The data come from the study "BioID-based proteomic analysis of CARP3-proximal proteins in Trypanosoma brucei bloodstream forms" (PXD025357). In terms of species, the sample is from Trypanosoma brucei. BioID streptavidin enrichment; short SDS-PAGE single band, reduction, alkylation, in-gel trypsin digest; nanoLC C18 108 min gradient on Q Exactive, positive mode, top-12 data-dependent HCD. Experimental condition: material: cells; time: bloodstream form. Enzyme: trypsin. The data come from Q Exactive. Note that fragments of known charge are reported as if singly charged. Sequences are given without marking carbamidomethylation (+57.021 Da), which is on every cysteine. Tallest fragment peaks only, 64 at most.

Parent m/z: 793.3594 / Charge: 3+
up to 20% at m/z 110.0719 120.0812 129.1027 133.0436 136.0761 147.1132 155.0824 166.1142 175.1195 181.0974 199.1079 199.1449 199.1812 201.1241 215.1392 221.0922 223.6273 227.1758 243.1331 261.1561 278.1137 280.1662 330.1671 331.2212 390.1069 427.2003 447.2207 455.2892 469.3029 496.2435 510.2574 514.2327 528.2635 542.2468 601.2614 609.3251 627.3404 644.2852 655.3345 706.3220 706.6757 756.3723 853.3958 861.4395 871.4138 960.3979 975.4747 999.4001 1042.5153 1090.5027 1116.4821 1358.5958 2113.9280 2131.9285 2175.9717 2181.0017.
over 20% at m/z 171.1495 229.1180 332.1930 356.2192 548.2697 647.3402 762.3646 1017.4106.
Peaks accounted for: y1 +K 147.11; y3 +GG 261.16; y4 +A 332.19; y5 +D 447.22; y6 +T 548.27; y7 +V 647.34; y8 +D 762.36; y9 +V 861.44; y10 +N 975.47; y11 +D 1090.50; b2 +LD 229.12; b3 +T 330.17; b5 +PT 528.26; b6 +V 627.34; b7 +E 756.37; b8 +D 871.41; y1-H2O 129.10; y21-H2O 2131.93; b5-H2O 510.26; b6-H2O 609.33; b8-H2O 853.40; a2 201.12; internal TP-H2O 181.10; internal TP 199.11; internal CDN 390.11; internal PTVED 542.25; internal PTVEDI 655.33; imm(C(cam)) 133.04
Peptide call: LDTPTVEDIGSCDNVDVTDAGGK
Confidence: 99%
Molecular formula: C96H156N26O42S
Bond coverage: 16 of 22
Protein: CCT-theta (Tb10.6k15.2330, Q38AE5)
Order taken from the database: L1-D2, P4-T5, I9-C12